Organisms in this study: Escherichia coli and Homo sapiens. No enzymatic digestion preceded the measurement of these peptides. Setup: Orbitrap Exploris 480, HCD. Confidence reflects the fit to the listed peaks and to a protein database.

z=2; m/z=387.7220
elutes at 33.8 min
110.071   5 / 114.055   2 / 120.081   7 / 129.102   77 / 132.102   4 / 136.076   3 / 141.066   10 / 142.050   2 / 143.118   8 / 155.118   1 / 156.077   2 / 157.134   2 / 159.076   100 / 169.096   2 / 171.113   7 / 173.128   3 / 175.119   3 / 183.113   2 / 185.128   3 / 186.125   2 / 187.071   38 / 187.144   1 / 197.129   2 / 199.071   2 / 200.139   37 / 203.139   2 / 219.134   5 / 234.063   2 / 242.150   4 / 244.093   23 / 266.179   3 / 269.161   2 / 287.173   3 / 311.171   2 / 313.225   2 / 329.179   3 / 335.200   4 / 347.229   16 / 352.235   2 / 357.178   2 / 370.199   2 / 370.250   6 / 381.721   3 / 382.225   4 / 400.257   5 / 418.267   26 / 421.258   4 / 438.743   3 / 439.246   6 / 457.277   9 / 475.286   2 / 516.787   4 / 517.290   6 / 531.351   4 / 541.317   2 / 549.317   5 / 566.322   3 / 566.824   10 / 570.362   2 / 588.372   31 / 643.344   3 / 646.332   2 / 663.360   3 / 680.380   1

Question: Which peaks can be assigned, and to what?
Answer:
132.102 → y1 +I
219.134 → y2 +S
347.229 → y3 +K
418.267 → y4 +A
531.351 → y5 +L
266.179 → y5^2
588.372 → y6 +G
187.071 → b2 +DA
244.093 → b3 +G
357.178 → b4 +L
643.344 → b7 +AKS
400.257 → y4-H2O
570.362 → y6-H2O
159.076 → a2
143.118 → int(GL-CO)
157.134 → int(LA-CO)
171.113 → int(GL)
185.128 → int(LA)
200.139 → int(AK)
242.150 → int(AGL)
269.161 → int(AKS-H2O)
287.173 → int(AKS)
313.225 → int(LAK)

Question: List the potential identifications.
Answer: DAGLAKSI (0.99)

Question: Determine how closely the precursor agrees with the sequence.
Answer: Computed m/z 387.7214, giving +1.5 ppm error.

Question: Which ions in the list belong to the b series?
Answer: b2, b3, b4 and b7.

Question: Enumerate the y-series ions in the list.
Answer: y1, y2, y3, y4, y5 and y6.